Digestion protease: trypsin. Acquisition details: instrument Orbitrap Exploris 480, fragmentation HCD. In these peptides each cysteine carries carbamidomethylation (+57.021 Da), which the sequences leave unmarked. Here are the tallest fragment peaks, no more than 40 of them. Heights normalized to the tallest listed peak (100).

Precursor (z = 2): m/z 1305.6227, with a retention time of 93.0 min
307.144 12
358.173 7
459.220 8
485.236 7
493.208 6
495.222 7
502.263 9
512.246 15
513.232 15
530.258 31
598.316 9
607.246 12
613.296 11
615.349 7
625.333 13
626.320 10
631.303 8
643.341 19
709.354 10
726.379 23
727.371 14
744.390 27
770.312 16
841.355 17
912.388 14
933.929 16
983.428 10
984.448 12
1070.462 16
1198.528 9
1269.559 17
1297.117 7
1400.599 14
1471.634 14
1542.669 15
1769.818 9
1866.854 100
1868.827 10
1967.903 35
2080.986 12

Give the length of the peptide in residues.
A total of 27 residues.

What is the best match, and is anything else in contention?
ATGSNVITPGGLAAMAQSAAAYNADCK
Reliability: confident

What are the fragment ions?
y2 +CK at 307.14, y4 +AD at 493.21, y5 +N at 607.25, y6 +Y at 770.31, y7 +A at 841.36, y8 +A at 912.39, y9 +A at 983.43, y10 +S at 1070.46, y11 +Q at 1198.53, y12 +A at 1269.56, y13 +M at 1400.60, y14 +A at 1471.63, y15 +A at 1542.67, y18 +GGL at 1769.82, y19 +P at 1866.85, y19(2+) at 933.93, y20 +T at 1967.90, y20(2+) at 984.45, y21 +I at 2080.99, b6 at 530.26, b7 +I at 643.34, b8 +T at 744.39, b6-18 at 512.25, b6-17 at 513.23, b7-18 at 625.33, b7-17 at 626.32, b8-18 at 726.38, b8-17 at 727.37, a6 at 502.26, a7 at 615.35, parent-17(2+) at 1297.12, internal-GSNV at 358.17

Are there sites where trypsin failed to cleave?
Zero missed sites.